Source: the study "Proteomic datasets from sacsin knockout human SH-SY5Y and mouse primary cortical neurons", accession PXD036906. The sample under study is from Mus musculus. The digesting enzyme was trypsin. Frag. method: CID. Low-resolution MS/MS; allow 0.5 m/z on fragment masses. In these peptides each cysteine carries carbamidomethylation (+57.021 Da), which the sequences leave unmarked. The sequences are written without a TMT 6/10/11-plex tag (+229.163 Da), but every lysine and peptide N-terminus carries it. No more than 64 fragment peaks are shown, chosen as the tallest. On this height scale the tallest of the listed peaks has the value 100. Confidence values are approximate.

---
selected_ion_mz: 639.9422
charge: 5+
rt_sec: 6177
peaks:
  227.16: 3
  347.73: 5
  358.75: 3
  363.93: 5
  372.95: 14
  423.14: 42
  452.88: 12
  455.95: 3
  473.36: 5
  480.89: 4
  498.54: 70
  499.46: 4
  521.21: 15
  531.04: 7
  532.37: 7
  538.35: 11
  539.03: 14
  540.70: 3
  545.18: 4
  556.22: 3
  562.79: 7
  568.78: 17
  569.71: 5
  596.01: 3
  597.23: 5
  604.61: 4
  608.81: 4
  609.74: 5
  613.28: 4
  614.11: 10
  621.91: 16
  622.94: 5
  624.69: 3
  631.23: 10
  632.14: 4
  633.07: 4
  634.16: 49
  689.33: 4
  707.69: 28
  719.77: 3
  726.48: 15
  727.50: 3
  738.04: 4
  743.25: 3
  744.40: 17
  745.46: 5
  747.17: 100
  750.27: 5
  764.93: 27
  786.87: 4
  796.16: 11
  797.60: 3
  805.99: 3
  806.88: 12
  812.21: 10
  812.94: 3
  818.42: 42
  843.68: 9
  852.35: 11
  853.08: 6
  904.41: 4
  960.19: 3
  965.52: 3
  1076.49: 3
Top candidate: SLNSLCDGPCPCLPEPEPLKPK
Confidence: 99%
Close rivals: none
Elemental formula: C131[13C]12H234N31[15N]3O41S3; Species: Mus musculus; Observed mass: 3194.675 Da; Residues whose order the peaks leave open: S1-S4, D7-G8, P9-C10, P11-C12, P14-E15, P16-E17, P18-K20, P21-K22
Assigned peaks: 473.36: y2, 521.21: y5²⁺, 634.16: y7²⁺, 747.17: y9²⁺, 621.91: y12³⁺, 707.69: y14³⁺, 764.93: y16³⁺, 818.42: y17³⁺, 631.23: b4, 744.40: b5, 372.95: b5²⁺, 904.41: b6, 452.88: b6²⁺, 1076.49: b8, 539.03: b8²⁺, 796.16: b12²⁺, 852.35: b13²⁺, 965.52: b15²⁺, 843.68: b13-H2O²⁺, 726.48: b5-H2O or y15³⁺, 632.14: b4 M+1, 745.46: b5 M+1